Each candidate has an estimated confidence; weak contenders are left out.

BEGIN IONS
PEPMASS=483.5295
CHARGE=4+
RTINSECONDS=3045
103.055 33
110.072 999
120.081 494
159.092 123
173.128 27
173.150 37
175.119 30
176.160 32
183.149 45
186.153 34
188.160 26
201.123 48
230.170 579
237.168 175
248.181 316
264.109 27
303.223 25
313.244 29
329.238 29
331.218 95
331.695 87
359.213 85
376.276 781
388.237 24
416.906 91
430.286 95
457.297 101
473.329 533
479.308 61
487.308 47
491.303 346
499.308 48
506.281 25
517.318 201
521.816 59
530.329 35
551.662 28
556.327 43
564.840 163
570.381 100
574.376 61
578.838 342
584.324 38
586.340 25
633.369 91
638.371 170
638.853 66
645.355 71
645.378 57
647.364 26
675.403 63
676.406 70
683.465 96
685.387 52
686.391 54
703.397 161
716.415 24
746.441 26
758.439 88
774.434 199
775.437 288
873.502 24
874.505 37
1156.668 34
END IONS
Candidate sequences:
  (+229.16)-EFRLPIGNHFDK(+229.16) [0.99]
Modifications: a TMT 6/10/11-plex tag on the N-terminus and a TMT 6/10/11-plex tag on K12 | Chemical formula: C84[13C]8H141N21[15N]2O22 | Theoretical neutral mass: 1930.0831 Da | Explained intensity: 56% | Bond coverage: 9 of 11 | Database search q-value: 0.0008 | From protein: NADH dehydrogenase [ubiquinone] 1 alpha subcomplex assembly factor 4 (Ndufaf4, Q9D1H6) | Precursor neutral mass: 1930.089 Da | Residues the ladder does not order: P5-G7
Identified fragments: immonium H at 110.072 | immonium F at 120.081 | whole tag at 230.170 | a1 at 331.218 | b3 2+ at 331.695 | b1 at 359.213 | y1 at 376.276 | b4 2+ at 388.237 | y2 at 491.303 | b2 at 506.281 | b7 2+ at 521.816 | b8 2+ at 578.838 | y3 at 638.371 | b9-NH3 2+ at 638.853 | b3-NH3 at 645.355 | b9 2+ at 647.364 | b4-NH3 at 758.439 | y4 at 775.437 | b8 at 1156.668
Probably mixed in: (+229.16)-TVSWAVTPK(+229.16), charge 3, m/z 482.96; its peaks: b2 at 430.286 | y2 at 473.329 | b3 at 517.318 | y3 at 574.376 | b4 at 703.397 | b5 at 774.434 | b6 at 873.502

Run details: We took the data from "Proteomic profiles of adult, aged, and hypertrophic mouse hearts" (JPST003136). The origin of the sample is Mus musculus. The sample: strain: C57BL/6J; material: heart left ventricle. Digestion of the proteins employed trypsin. These are HCD spectra acquired on Q Exactive.